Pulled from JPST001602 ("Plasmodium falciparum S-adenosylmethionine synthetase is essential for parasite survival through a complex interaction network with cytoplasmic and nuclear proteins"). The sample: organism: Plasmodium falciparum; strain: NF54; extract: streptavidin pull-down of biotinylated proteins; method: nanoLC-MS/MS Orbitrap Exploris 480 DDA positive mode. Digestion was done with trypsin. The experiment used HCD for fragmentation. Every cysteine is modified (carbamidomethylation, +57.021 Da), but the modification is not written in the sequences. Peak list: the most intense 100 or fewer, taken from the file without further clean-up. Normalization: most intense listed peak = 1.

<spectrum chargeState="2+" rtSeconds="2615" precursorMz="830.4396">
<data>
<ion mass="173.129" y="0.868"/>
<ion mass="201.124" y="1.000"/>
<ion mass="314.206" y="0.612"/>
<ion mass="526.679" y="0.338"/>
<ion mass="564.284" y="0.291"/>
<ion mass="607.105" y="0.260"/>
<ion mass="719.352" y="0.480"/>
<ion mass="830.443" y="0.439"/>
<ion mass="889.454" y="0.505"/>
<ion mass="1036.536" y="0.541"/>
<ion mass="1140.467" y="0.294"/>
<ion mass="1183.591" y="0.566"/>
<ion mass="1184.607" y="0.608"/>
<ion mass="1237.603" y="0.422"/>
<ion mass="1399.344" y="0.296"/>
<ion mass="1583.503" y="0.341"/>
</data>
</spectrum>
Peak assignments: b2 201.124, a2 173.129, b3 314.206, y10 1183.591, y9 1036.536, y8 889.454, y6 719.352
Best match: SLLYFFGLSDEQIK, very likely
Modifications: none
Chemical formula: C79H118N16O23
Monoisotopic mass: 1658.8556 Da
Error: +5.5 ppm
Explained intensity: 58%
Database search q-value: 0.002
Residues whose order the peaks leave open: S1-L2, G7-L8, S9-K14